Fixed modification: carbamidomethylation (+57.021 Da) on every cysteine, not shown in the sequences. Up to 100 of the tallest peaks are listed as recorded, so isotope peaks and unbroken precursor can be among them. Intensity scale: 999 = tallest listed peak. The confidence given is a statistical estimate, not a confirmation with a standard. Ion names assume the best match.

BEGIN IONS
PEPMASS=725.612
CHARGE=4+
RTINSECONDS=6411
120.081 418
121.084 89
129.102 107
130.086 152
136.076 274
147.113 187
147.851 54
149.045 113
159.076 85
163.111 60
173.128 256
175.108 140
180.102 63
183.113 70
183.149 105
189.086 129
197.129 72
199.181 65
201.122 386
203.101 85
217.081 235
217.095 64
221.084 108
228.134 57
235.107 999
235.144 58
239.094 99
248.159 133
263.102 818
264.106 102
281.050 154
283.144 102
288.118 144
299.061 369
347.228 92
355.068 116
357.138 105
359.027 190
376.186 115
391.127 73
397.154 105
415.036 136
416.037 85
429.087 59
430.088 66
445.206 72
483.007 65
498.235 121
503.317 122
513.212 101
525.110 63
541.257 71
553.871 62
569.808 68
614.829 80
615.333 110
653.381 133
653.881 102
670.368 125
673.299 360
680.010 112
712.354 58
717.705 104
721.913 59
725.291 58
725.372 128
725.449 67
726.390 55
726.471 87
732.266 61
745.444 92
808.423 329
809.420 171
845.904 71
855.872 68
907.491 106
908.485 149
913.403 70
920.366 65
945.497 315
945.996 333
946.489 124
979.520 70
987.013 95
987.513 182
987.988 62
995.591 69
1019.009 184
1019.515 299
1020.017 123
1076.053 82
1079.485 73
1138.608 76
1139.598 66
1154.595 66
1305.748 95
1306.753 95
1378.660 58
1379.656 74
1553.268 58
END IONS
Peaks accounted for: 147.113 y1, 248.159 y2, 347.228 y3, 503.317 y5, 745.444 y7, 995.591 y9, 1305.748 y12, 653.381 y12++, 721.913 y13++, 945.497 y17++, 1019.009 y18++, 1154.595 y21++, 263.102 b2, 376.186 b3, 129.102 y1-H2O, 130.086 y1-NH3, 615.333 y6-NH3, 987.013 y18-CH4SO++, 445.206 b4-H2O, 235.107 a2, 288.118 SEA internal, 120.081 F immonium, 121.084 F immonium M+1, 264.106 b2 M+1, 653.881 y12++ M+1, 945.996 y17++ M+1, 987.513 y18-CH4SO++ M+1, 1019.515 y18++ M+1, 1020.017 y18++ M+2, 1306.753 y12 M+1
Assignment: DFLSEASIM[Oxidation]GQFDHPNVIHLEGVVTK
Posterior probability: 0.99
Modified residues: oxidation on M9; Bond coverage: 13 of 25; Precursor neutral mass: 2898.419 Da; Order not shown by the fragments: D1-F2, S4-E5, A6-I8, G10-D13, P15-V17, I18-H19, L20-E21, G22-V23

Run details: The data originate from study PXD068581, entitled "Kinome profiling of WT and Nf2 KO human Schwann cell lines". The sample derives from Homo sapiens. Sample conditions: strain: hTERT ipn02.3 2lambda Schwann cell line; material: cultured Schwann cells; genotype: NF2 knockout; clone: NF2 knockout clone 3; medium: DMEM with 10% fetal bovine serum; extract: multiplexed kinase inhibitor bead (MIB) enrichment. Cleavage enzyme: trypsin. How were the spectra acquired? On Q Exactive HF, using HCD.